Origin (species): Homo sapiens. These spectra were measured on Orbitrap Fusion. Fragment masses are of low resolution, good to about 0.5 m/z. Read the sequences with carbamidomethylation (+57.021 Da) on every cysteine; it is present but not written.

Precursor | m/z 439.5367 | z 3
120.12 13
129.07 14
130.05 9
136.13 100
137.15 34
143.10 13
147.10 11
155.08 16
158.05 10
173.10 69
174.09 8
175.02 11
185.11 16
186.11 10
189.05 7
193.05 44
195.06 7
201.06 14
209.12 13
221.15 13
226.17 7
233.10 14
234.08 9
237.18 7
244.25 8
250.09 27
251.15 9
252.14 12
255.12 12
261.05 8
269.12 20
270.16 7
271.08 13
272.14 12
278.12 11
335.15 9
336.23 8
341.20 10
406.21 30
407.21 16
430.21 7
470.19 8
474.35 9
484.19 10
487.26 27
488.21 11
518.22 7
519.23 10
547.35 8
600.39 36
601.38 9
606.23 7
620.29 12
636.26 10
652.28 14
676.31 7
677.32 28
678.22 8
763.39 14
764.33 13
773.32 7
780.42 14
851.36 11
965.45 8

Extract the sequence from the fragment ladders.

Precursor m/z 439.5367, charge 3+, neutral mass 1315.588 Da.

y ladder, starting at 19.018 for water plus a proton, read from the C-terminus:
y(n) 155.08: +136.06 = unidentified residues
y(n) 269.12: +114.04 = possibly N, or G + G
y(n) 406.21: +137.09 = H
y(n) 519.23: +113.02 = L/I
y(n) 620.29: +101.06 = T
y(n) 780.42: +160.13 = C(+57.02)
y(n) 851.36: +70.94 = A
y(n) 965.45: +114.09 = N
Spacing between the final y ion and MH+: 351.15 = unidentified residues

What the steps support is {351.15}NACTLH{114.04}{136.06}; they leave the rest open. L is written for L/I.

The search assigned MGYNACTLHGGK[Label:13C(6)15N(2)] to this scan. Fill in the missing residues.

- MGY: calculated 351.125, observed 351.15
- GG: calculated 114.043, observed 114.04
- K[Label:13C(6)15N(2)]: calculated 136.109, observed 136.06
Whole peptide: calculated 1315.589 Da, measured 1315.588.

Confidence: secure, 99%
Peak assignments:
- 136.13: imm. Y
- 406.21: y(4)
- 269.12: y(3)
- 155.08: y(1)
- 780.42: y(7)
- 252.14: y(3)-NH3
- 620.29: y(6)
- 851.36: y(8)
- 519.23: y(5)
- 261.05: y(7)^3
- 965.45: y(9)
- 195.06: y(2)-NH3
- 189.05: b(2)